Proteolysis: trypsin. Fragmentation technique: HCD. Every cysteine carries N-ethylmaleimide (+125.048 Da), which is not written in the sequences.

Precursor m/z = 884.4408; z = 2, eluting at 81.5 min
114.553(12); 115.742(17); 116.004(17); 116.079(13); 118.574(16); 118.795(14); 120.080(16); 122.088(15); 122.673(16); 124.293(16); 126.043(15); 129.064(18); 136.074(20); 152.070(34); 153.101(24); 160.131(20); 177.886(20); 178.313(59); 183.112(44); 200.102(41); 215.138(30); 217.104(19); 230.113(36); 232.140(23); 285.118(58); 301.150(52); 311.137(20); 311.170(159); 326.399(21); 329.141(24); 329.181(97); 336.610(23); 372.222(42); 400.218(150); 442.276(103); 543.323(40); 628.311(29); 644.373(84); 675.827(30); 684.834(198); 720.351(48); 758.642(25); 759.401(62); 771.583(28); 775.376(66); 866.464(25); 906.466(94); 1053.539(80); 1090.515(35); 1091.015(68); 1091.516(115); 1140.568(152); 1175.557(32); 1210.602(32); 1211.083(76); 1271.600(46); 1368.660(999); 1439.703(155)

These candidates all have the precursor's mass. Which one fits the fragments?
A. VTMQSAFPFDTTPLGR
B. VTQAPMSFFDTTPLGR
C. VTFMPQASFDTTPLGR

Option: B; peptide: VTQAPMSFFDTTPLGR. How many b and y ions match? 6 for A, 16 for B and 7 for C.

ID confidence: very high
Fragment ions: 232.14 is y2; 442.28 is y4; 543.32 is y5; 644.37 is y6; 759.40 is y7; 906.47 is y8; 1053.54 is y9; 1140.57 is y10; 1271.60 is y11; 1368.66 is y12; 684.83 is y12²⁺; 1439.70 is y13; 720.35 is y13²⁺; 329.18 is b3; 400.22 is b4; 628.31 is b6; 675.83 is y12-H2O²⁺; 775.38 is y14-H2O²⁺; 183.11 is b2-H2O; 311.17 is b3-H2O; 372.22 is a4; 200.10 is QA internal; 230.11 is TQ internal; 301.15 is TQA internal; 120.08 is immonium F